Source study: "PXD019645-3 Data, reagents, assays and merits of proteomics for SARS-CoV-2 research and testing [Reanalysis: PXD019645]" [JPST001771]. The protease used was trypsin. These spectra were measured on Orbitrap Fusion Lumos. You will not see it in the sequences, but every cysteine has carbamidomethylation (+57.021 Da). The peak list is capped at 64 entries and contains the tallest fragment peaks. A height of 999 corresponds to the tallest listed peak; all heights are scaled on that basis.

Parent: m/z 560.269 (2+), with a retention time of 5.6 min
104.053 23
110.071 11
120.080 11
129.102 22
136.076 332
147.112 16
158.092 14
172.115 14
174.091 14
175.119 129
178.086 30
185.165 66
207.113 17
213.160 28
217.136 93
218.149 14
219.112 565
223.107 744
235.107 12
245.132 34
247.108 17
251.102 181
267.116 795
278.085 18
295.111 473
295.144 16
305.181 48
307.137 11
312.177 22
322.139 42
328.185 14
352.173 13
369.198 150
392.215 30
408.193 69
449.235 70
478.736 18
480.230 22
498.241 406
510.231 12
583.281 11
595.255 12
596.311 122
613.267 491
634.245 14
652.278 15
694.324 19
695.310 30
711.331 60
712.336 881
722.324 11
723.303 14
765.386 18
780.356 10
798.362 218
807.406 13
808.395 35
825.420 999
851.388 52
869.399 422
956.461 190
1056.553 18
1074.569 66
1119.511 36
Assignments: y1+ +R 175.119, y2+ +H 312.177, y3+ +G 369.198, y4+ +E 498.241, y5+ +D 613.267, y5++ 307.137, y6+ +V 712.336, y7+ +I 825.420, y8+ +M 956.461, y8++ 478.736, b2+ +YM 295.111, b3+ +I 408.193, y1-NH3+ 158.092, y3-NH3+ 352.173, y4-H2O+ 480.230, y5-H2O+ 595.255, y6-H2O+ 694.324, y6-NH3+ 695.310, y7-H2O+ 807.406, y7-NH3+ 808.395, a2+ 267.116, internal IV-CO 185.165, internal IV 213.160, internal MI-CO 217.136, internal MI 245.132, internal IVD 328.185, imm(M) 104.053, imm(H) 110.071, imm(Y) 136.076
Best candidate: YMIVDEGHR - 99%
Theoretical neutral mass: 1118.5179 Da
Cleavages seen: 8 of 8
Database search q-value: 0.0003
Residues the ladder does not order: none